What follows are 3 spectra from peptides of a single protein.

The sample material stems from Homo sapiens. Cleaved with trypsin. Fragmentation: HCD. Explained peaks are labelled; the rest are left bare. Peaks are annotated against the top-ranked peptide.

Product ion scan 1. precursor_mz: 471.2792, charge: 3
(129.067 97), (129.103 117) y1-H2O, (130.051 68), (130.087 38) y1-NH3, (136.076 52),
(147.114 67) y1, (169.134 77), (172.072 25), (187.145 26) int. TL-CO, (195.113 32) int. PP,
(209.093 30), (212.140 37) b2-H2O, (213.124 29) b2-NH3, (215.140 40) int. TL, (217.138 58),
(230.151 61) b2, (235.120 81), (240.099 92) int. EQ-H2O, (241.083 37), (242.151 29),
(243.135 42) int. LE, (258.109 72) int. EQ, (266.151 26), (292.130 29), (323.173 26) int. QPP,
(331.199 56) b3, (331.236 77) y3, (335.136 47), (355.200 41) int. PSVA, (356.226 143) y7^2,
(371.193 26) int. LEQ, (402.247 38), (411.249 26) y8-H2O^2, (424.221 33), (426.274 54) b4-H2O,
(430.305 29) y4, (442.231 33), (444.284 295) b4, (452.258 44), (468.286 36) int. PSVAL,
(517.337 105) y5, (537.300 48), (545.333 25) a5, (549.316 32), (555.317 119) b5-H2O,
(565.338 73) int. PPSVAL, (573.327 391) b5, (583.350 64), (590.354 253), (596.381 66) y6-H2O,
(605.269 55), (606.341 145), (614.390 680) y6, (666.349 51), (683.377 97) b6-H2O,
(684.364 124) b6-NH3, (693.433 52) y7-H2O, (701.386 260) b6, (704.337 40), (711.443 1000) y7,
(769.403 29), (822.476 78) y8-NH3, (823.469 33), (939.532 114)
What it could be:
* KTTLEQPPSVALK (prob. 0.99)

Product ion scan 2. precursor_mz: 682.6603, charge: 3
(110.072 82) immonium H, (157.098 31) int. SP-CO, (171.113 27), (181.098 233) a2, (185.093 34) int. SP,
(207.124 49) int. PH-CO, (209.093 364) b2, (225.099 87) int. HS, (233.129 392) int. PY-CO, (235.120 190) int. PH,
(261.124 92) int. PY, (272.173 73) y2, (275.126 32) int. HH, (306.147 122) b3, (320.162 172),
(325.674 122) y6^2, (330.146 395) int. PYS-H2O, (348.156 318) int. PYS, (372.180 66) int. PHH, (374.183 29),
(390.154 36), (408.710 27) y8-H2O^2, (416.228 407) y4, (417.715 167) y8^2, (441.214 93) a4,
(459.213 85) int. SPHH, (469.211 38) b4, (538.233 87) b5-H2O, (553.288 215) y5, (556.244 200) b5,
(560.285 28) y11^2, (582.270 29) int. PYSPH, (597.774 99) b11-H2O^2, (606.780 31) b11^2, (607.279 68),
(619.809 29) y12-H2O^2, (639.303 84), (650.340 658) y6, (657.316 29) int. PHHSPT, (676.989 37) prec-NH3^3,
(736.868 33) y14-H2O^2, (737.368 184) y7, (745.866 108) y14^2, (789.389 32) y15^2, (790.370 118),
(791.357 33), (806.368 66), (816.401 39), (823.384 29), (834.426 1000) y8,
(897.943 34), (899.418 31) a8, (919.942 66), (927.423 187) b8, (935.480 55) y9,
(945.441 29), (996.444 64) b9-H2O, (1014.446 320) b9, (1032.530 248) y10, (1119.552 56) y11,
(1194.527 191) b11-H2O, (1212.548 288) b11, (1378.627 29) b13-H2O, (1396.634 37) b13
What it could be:
* [Gln->pyro-Glu]-QPPYSPHHSPTPSPHGSPR (prob. 0.99)

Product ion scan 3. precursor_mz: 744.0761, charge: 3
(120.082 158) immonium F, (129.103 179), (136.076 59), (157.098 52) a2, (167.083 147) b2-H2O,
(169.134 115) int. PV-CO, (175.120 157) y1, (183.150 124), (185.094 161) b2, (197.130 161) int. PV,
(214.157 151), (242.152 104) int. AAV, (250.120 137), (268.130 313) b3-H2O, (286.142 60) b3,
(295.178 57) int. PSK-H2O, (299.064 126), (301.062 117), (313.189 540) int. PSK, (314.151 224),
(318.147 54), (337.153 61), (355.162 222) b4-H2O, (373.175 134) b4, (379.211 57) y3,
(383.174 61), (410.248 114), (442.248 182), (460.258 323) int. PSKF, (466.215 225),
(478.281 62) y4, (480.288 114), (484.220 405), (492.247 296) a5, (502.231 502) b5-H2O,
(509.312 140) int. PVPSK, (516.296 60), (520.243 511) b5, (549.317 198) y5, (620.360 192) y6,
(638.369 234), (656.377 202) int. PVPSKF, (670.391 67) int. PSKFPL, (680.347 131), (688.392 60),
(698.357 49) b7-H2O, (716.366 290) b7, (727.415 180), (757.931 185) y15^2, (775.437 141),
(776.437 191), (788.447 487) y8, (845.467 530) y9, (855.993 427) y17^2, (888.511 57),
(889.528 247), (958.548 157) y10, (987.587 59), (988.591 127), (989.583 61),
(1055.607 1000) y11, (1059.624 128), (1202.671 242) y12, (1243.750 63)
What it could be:
* PSTSFPVPSKFPLGPAAAVFGR (prob. 0.99)

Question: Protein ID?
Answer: Nuclear factor of activated T-cells, cytoplasmic 1 (NFATC1, O95644).

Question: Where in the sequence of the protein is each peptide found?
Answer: PSTSFPVPSKFPLGPAAAVFGR (2-23), QPPYSPHHSPTPSPHGSPR (274-292), KTTLEQPPSVALK (337-349).

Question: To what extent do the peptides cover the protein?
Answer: The peptides include 54 of the 943 residues of the protein (6%).